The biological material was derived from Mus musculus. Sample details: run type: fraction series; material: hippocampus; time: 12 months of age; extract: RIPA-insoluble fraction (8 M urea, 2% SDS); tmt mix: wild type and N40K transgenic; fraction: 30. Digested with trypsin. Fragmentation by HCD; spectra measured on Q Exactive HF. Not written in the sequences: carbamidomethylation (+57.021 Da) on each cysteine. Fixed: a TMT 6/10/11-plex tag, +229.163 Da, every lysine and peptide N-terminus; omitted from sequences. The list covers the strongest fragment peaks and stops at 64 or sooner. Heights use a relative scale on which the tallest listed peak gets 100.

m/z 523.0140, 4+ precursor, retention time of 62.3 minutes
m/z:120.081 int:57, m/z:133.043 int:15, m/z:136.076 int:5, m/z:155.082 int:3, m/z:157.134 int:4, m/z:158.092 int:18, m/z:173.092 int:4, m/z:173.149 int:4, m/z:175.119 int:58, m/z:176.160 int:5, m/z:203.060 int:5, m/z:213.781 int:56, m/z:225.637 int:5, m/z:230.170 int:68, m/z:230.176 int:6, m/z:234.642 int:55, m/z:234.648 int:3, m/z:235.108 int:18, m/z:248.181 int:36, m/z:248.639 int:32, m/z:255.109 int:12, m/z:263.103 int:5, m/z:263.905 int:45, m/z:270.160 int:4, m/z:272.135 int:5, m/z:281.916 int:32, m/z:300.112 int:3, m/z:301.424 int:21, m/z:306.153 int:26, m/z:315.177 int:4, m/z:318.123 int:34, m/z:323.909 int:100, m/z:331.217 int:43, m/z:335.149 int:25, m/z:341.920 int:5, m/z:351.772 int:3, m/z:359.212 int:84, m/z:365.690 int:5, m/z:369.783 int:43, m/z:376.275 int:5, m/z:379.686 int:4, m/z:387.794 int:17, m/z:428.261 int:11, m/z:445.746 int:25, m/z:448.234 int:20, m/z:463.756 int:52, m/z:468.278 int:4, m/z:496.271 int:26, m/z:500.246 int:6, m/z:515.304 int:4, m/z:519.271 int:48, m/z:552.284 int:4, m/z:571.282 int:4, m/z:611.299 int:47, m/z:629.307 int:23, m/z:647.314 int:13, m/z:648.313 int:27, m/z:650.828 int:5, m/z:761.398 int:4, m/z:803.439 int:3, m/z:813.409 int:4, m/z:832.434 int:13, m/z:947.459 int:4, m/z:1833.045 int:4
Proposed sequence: EHDFLDRDAIEALCR (very high, 99%)
Modified residues: only the fixed ones | Molecular formula: C86[13C]4H142N25[15N]O29S | Monoisotopic mass: 2088.0261 Da | Mass error: +0.4 ppm | Share of listed intensity explained: 54% | Bonds covered: 13 of 14 | Protein: Rho GTPase-activating protein 7 (Dlc1, Q9R0Z9) | Protein positions: 50-64 | Protein's organism: Mus musculus | Observed mass: 2088.027 Da
Ions assigned: 175.119 [y1]; 335.149 [y2]; 448.234 [y3]; 519.271 [y4]; 648.313 [y5]; 761.398 [y6]; 832.434 [y7]; 947.459 [y8]; 552.284 [y9²⁺]; 359.212 [b1]; 496.271 [b2]; 248.639 [b2²⁺]; 611.299 [b3]; 306.153 [b3²⁺]; 379.686 [b4²⁺]; 629.307 [b8²⁺]; 158.092 [y1-NH3]; 318.123 [y2-NH3]; 331.217 [a1]; 468.278 [a2]; 235.108 [int DF-CO]; 263.103 [int DF]; 272.135 [int DR]; 500.246 [int LDRD]; 120.081 [Imm-F]; 133.043 [Imm-C(cam)]; 230.170 [cleaved tag]